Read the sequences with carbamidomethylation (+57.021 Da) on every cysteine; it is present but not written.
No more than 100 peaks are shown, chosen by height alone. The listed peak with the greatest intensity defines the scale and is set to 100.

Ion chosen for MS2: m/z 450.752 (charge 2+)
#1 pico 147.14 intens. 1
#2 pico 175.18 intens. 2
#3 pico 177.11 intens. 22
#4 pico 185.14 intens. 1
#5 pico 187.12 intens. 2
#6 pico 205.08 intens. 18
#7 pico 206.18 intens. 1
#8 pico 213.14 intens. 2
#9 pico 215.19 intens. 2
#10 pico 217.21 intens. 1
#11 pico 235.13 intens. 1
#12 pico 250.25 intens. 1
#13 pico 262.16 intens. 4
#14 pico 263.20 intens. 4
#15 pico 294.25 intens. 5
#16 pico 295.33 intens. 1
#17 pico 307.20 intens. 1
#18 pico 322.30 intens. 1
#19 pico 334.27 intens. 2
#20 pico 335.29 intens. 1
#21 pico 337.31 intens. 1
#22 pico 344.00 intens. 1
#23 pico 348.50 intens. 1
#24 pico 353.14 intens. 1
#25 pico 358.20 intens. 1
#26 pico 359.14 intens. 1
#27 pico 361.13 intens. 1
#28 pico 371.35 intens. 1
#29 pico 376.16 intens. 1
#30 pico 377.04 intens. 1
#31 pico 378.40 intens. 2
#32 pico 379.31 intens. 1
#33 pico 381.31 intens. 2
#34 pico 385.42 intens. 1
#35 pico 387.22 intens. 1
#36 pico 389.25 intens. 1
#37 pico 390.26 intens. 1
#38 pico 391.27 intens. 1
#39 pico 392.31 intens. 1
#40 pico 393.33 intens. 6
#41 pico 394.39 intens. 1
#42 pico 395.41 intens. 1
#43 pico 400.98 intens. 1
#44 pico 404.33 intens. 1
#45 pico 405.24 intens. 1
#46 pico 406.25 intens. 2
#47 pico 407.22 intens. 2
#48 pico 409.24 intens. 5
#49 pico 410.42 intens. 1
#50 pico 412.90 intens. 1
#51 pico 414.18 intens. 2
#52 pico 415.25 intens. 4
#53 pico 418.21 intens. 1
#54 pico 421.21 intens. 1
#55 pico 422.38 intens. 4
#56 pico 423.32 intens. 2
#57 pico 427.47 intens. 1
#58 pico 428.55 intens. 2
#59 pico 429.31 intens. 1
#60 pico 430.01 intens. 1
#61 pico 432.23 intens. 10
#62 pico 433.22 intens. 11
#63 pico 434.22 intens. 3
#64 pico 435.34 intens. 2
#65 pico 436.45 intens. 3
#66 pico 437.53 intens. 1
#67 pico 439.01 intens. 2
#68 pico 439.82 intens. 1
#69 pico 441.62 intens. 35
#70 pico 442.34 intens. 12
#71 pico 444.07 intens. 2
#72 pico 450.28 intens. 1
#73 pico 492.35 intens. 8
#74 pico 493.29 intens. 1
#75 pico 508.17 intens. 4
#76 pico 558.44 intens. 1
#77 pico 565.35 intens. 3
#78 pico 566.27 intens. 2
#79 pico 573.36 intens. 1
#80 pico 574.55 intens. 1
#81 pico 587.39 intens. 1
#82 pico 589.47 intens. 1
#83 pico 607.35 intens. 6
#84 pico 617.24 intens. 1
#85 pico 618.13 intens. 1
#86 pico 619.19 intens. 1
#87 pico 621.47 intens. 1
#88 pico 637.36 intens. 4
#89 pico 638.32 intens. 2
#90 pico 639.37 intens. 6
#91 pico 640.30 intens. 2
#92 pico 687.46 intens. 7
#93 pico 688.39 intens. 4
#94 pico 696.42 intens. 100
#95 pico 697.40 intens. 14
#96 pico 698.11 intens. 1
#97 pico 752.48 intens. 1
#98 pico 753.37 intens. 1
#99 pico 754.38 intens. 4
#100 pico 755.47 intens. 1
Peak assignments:
294.25,y2 +FK
393.33,y3 +V
492.35,y4 +V
639.37,y5 +F
696.42,y6 +G
422.38,y7++ +F
205.08,b2 +GF
262.16,b3 +G
409.24,b4 +F
508.17,b5 +V
607.35,b6 +V
754.38,b7 +F
187.12,b2-H2O
177.11,a2
441.62,p-H2O++
394.39,y3 iso1
410.42,b4 iso1
493.29,y4 iso1
640.30,y5 iso1
697.40,y6 iso1
755.47,b7 iso1
Putative peptide: GFGFVVFK
Conf.: 0.99
Molecular formula: C47H65N9O9
Calculated mass: 899.4905 Da
Share of listed intensity explained: 61%
Backbone bonds with an ion: 7 of 7
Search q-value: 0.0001
Measured neutral mass: 899.489 Da

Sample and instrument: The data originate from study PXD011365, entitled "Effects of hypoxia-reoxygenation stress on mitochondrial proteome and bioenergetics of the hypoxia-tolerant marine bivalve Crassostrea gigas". Organism(s): Magallana gigas. Conditions of this sample: material: gill mitochondria; extract: phosphoprotein-enriched mitochondrial proteins. Proteins were digested with trypsin. Fragments were measured at unit resolution, so match them within 0.5 m/z.